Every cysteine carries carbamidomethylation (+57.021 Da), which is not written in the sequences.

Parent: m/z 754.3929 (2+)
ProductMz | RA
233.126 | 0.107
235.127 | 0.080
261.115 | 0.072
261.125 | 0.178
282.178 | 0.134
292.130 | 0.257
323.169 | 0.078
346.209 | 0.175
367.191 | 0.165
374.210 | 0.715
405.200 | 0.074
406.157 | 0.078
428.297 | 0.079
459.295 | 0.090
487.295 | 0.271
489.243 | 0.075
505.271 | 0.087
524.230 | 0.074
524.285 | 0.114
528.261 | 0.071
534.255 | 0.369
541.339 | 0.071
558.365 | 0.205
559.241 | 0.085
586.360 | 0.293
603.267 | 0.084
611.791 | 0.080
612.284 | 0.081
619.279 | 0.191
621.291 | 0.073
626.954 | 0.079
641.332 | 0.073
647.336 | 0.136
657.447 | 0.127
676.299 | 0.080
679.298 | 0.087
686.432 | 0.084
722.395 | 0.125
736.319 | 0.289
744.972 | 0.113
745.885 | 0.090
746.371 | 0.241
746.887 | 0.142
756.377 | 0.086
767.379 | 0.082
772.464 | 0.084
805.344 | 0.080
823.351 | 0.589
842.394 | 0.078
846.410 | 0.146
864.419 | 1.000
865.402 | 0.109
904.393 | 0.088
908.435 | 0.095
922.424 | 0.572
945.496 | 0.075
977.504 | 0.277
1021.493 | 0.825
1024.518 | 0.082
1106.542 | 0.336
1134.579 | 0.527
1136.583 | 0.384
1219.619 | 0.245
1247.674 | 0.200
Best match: M[+15.9949]LIIVVSGSSGWDK, 99%
Theoretical neutral mass: 1506.7752 Da
Intensity explained: 43%
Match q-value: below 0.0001
Species: Homo sapiens
Neutral mass: 1506.771 Da
Residues whose order the peaks leave open: M1-L2, S9-K14
Interpreted peaks: 679.298 = y6, 736.319 = y7, 823.351 = y8, 922.424 = y9, 1021.493 = y10, 1134.579 = y11, 1247.674 = y12, 261.125 = b2, 374.210 = b3, 487.295 = b4, 586.360 = b5, 772.464 = b7, 805.344 = y8-H2O, 459.295 = a4, 558.365 = a5, 722.395 = p-CH4SO^2+, 745.885 = p-NH3^2+

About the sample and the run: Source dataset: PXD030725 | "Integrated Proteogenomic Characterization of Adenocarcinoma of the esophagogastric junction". Origin (species): Homo sapiens. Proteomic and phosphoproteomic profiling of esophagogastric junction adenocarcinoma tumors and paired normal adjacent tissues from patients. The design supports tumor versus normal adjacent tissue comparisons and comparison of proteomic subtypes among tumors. Experimental condition: material: esophagogastric junction tissue. Enzyme used for proteolysis: trypsin. MS instrument: autoflex.